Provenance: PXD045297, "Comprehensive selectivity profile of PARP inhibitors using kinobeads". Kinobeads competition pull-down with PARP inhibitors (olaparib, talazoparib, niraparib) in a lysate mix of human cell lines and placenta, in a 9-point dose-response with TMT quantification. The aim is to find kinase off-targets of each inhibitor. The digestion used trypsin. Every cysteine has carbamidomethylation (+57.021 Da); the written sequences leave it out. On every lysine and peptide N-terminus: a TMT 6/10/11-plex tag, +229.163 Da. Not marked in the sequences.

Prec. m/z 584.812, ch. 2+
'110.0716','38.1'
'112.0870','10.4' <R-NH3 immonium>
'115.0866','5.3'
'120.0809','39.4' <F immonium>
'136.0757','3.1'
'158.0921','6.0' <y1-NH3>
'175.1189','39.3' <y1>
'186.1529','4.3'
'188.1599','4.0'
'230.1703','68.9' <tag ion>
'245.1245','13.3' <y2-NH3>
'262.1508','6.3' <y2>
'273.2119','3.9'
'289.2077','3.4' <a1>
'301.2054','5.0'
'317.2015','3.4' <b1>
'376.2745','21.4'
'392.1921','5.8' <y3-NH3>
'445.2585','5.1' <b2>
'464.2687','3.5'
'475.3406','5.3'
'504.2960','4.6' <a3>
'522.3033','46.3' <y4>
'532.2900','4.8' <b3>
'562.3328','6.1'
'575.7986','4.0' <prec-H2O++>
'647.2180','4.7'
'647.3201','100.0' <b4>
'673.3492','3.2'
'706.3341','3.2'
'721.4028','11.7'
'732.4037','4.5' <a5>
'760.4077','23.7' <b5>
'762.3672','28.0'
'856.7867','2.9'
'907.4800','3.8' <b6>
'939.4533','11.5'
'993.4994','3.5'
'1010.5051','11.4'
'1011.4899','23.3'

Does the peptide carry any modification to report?
No, none.

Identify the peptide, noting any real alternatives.
1) SQSDIFSR | 99%

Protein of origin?
Dual specificity testis-specific protein kinase 2 (TESK2, Q96S53), residues 367 to 374.

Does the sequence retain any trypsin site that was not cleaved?
No.